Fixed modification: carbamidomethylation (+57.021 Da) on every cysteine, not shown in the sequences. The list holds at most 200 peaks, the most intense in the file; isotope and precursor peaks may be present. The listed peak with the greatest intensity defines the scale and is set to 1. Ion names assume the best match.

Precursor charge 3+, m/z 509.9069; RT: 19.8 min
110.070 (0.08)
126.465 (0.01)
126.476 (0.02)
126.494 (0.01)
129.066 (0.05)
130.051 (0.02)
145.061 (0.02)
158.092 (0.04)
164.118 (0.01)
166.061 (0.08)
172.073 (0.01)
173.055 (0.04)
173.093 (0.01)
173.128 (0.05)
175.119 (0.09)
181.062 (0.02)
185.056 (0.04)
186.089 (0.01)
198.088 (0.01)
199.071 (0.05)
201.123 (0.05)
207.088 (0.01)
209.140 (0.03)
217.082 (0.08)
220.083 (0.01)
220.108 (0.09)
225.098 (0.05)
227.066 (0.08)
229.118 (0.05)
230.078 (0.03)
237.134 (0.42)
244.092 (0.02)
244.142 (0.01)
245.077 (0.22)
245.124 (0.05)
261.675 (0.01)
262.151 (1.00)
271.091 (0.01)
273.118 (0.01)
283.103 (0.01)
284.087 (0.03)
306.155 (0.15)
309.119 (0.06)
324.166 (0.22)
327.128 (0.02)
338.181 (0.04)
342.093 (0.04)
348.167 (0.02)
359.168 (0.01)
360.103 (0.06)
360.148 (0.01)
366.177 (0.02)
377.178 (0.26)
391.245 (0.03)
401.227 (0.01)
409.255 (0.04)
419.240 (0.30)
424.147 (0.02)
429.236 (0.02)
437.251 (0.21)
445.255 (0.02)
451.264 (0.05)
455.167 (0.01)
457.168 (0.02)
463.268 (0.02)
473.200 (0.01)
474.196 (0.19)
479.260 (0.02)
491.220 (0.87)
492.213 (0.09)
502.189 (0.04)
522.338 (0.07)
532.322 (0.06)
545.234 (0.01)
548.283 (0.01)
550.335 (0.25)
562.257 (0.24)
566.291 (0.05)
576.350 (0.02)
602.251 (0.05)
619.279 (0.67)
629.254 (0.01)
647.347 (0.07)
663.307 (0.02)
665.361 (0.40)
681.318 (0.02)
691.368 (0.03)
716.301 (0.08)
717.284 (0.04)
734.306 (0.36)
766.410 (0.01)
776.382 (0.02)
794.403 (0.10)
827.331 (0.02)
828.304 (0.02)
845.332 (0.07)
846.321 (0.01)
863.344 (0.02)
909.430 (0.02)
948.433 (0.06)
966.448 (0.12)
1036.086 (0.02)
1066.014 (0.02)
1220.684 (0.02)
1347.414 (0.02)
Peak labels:
175.119,y1
262.151,y2
377.178,y3
491.220,y4
562.257,y5
619.279,y6
734.306,y7
863.344,y8
237.134,b2
324.166,b3
437.251,b4
550.335,b5
665.361,b6
794.403,b7
909.430,b8
966.448,b9
158.092,y1-NH3
244.142,y2-H2O
245.124,y2-NH3
359.168,y3-H2O
360.148,y3-NH3
474.196,y4-NH3
545.234,y5-NH3
273.118,y5-NH3 2+
602.251,y6-NH3
716.301,y7-H2O
717.284,y7-NH3
845.332,y8-H2O
846.321,y8-NH3
306.155,b3-H2O
419.240,b4-H2O
532.322,b5-H2O
647.347,b6-H2O
948.433,b9-H2O
209.140,a2
409.255,a4
522.338,a5
766.410,a7
129.066,int. GA
145.061,int. DG-CO
173.055,int. DG
173.128,int. SI-CO
186.089,int. AN
201.123,int. SI
207.088,int. HS-H2O
217.082,int. DE-CO
225.098,int. HS
227.066,int. DE-H2O
229.118,int. LD
230.078,int. ND
244.092,int. DGA
245.077,int. DE
338.181,int. HSI
342.093,int. DED-H2O
360.103,int. DED
429.236,int. SILD
451.264,int. HSIL
110.070,immonium H
Best candidate: VHSILDEDGANDSR
Match probability: 0.99
Monoisotopic mass: 1526.6961 Da
Error: +1.8 ppm
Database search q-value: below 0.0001
Measured neutral mass: 1526.699 Da
Residues whose order the peaks leave open: V1-H2

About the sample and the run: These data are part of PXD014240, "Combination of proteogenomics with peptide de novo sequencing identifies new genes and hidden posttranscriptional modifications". The sample material stems from Sordaria macrospora. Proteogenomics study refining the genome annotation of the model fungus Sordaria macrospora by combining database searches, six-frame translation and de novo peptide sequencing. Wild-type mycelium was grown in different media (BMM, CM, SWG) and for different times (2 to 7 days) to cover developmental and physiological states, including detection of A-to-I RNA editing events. Recorded for this sample: strain: R19027 (wild type); genotype: wild type; genome: PRJNA391581; material: mycelium; time: 7 days; medium: BMM liquid medium; method: trypsin digestion, pH 8. Proteins were proteolysed with trypsin.